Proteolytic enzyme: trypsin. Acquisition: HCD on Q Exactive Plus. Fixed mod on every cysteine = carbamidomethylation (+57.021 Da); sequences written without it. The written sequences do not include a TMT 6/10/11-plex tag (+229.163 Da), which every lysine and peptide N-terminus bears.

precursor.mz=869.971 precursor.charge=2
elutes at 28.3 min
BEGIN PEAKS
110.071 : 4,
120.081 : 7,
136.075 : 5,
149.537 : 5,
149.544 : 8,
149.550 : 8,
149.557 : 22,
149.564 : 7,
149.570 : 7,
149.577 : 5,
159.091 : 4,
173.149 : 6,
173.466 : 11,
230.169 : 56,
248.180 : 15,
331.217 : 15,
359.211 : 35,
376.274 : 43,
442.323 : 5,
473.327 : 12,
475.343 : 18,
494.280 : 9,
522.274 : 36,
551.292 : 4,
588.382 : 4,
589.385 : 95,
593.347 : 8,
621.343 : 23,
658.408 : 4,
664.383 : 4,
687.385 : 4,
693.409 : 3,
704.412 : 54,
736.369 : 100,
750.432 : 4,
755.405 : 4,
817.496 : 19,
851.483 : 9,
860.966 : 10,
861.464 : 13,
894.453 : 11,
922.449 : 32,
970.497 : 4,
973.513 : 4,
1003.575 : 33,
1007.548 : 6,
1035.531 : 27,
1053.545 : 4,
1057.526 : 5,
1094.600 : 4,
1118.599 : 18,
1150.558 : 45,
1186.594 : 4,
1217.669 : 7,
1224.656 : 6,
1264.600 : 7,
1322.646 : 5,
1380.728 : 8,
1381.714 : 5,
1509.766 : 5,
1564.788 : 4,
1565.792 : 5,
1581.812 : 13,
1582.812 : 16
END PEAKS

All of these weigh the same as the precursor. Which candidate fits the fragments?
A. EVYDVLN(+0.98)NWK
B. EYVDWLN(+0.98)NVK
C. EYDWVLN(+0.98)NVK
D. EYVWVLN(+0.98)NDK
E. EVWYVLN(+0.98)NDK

B, i.e. EYVDWLN(+0.98)NVK. Match counts for b and y ions: 7 for A, 17 for B, 13 for C, 7 for D and 3 for E.

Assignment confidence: 99%
Matched peaks:
mz,ion
136.075,imm(Y)
159.091,imm(W)
230.169,whole tag
331.217,a(1)
359.211,b(1)
376.274,y(1)
475.343,y(2)
494.280,a(2)
522.274,b(2)
551.292,y(7)-NH3^2+
589.385,y(3)
593.347,a(3)
621.343,b(3)
687.385,y(4)-NH3
704.412,y(4)
736.369,b(4)
817.496,y(5)
860.966,precursor-H2O^2+
861.464,precursor-NH3^2+
894.453,a(5)
922.449,b(5)
1003.575,y(6)
1035.531,b(6)
1118.599,y(7)
1150.558,b(7)
1217.669,y(8)
1264.600,b(8)
1380.728,y(9)